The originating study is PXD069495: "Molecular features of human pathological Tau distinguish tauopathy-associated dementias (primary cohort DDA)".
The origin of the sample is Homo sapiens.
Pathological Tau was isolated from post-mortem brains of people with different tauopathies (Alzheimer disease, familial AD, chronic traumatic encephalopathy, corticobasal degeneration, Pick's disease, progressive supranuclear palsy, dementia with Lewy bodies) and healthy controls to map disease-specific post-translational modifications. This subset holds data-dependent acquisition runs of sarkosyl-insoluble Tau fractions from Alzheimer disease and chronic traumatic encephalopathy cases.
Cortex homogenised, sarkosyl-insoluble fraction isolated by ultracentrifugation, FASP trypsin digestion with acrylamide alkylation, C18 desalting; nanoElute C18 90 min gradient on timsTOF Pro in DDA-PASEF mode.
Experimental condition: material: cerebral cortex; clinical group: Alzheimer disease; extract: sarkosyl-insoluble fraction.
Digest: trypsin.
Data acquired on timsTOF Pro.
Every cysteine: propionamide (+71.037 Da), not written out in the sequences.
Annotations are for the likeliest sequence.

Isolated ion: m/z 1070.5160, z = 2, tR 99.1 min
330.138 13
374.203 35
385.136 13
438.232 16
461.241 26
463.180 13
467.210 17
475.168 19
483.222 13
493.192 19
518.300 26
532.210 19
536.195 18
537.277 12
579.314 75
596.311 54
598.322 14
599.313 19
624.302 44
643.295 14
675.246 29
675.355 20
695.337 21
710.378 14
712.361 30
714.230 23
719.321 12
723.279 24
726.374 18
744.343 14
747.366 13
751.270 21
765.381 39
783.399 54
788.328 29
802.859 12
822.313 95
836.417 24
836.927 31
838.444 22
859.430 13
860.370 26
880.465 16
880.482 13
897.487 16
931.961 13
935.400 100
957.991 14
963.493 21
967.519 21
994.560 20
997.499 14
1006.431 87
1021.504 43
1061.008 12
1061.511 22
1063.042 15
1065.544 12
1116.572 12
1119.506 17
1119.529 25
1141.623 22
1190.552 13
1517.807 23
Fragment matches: 579.314 y6 | 765.381 y8 | 836.417 y9 | 1021.504 y11 | 493.192 b4 | 751.270 b6 | 822.313 b7 | 935.400 b8 | 1006.431 b9 | 1119.529 b10 | 1190.552 b11 | 747.366 y8-H2O | 1116.572 y12-H2O | 723.279 a6 | 1061.511 precursor-H2O++ | 475.168 int DTEE
Peptide candidates:
1) FDTEEEAIAIANAADVGLAGY | firm, 99%
Chemical formula: C94H142N22O35
Precursor error: +7.8 ppm
Explained intensity: 39%
Backbone bonds with an ion: 10 of 20
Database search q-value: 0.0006
Protein: Succinate-semialdehyde dehydrogenase, mitochondrial (ALDH5A1, P51649)
Position in protein: 449-469
Neutral mass: 2139.017 Da
Order taken from the database: F1-E4, A14-D15, V16-Y21